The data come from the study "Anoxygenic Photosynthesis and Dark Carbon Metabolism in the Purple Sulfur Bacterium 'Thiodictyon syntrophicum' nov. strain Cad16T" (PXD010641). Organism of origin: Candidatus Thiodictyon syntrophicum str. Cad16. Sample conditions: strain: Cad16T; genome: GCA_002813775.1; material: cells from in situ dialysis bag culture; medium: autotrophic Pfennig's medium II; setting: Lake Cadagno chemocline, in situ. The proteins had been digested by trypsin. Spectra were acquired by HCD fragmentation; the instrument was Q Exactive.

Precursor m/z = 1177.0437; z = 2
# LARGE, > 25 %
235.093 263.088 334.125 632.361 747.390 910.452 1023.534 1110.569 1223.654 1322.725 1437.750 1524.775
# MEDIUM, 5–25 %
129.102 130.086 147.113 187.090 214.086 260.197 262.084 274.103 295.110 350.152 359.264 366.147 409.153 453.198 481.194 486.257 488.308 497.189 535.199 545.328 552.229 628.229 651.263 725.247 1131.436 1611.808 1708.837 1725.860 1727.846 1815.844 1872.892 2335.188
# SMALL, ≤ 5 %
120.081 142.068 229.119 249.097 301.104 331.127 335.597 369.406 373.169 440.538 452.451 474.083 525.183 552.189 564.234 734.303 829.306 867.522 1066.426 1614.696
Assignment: MMAFM[+15.9949]NSSDVLSLYDSGEVIK
How sure: 99%
Lower-ranked matches: none close
Molecular formula: C101H161N23O35S3
Precursor mass error: +1.7 ppm
Bond coverage: 19 of 20
Protein match: Tellurite resistance TerB (THSYN_05220, A0A2K8U4S7)
Taxon: Candidatus Thiodictyon
Neutral mass: 2352.073 Da
Residues the ladder does not order: none
Labelled peaks: 1110.569 (y10), 1223.654 (y11), 334.125 (b3), 910.452 (y8), 632.361 (y6), 263.088 (b2), 747.390 (y7), 235.093 (a2), 1524.775 (y14), 1023.534 (y9), 1437.750 (y13), 1322.725 (y12), 1725.860 (y16), 1611.808 (y15), 545.328 (y5), 147.113 (y1), 295.110 (int. FM[+15.9949]), 359.264 (y3), 366.147 (int. AFM[+15.9949]), 262.084 (int. M[+15.9949]N), 260.197 (y2), 409.153 (int. FM[+15.9949]N), 453.198 (a4), 497.189 (int. MAFM[+15.9949]), 628.229 (b5), 1708.837 (y16-NH3), 481.194 (b4), 1872.892 (y17), 350.152 (int. MAF), 130.086 (y1-NH3), 129.102 (y1-H2O), 725.247 (b6-NH3), 274.103 (int. SGE), 488.308 (y4), 1066.426 (b10-CH4SO), 564.234 (b5-CH4SO), 829.306 (b7), 120.081 (imm F), 373.169 (int. SGEV), 229.119 (int. EV)